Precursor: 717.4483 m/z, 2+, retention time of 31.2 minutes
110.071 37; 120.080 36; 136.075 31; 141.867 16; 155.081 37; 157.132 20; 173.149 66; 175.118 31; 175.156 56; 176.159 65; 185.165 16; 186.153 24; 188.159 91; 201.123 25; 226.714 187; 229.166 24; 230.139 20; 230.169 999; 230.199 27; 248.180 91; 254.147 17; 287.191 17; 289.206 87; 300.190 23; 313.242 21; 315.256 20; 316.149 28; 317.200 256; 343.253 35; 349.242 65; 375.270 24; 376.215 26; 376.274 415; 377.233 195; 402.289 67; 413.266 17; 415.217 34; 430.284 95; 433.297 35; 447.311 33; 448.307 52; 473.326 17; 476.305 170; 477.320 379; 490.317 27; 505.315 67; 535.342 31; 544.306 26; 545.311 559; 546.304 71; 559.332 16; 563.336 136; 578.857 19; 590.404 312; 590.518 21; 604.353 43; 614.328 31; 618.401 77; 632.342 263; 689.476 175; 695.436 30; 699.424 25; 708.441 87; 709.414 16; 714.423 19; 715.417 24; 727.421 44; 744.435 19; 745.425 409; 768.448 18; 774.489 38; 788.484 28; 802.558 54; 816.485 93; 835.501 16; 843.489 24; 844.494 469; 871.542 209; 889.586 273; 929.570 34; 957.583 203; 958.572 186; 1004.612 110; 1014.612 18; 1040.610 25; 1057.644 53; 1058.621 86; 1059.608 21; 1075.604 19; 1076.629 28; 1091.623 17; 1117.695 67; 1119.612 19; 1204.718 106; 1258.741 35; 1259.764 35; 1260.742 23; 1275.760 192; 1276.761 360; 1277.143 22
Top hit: (+229.16)-SIDSLVITK(+229.16) - almost certain
Molecular formula: C59[13C]8H118N12[15N]2O19 | Theoretical neutral mass: 1432.8907 Da | Explained intensity: 62% | Bond coverage: 8 of 8 | Residues the ladder does not order: none
Explained peaks: 201.123 [internal SL], 230.169 [whole tag], 289.206 [a1], 300.190 [internal SLV], 316.149 [internal IDS], 317.200 [b1], 376.274 [y1], 402.289 [a2], 415.217 [internal DSLV], 430.284 [b2], 477.320 [y2], 545.311 [b3], 590.404 [y3], 604.353 [a4], 614.328 [b4-H2O], 632.342 [b4], 689.476 [y4], 708.441 [parent-H2O^2], 727.421 [b5-H2O], 745.425 [b5], 802.558 [y5], 844.494 [b6], 889.586 [y6], 929.570 [a7], 957.583 [b7], 958.572 [b7 M+1], 1004.612 [y7], 1040.610 [b8-H2O], 1058.621 [b8], 1059.608 [b8 M+1], 1117.695 [y8]

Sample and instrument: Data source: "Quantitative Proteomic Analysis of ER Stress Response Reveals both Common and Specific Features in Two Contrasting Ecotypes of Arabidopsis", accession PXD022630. The sample derives from Arabidopsis thaliana. Cleavage enzyme: trypsin. Fragmentation by HCD; spectra measured on Q Exactive.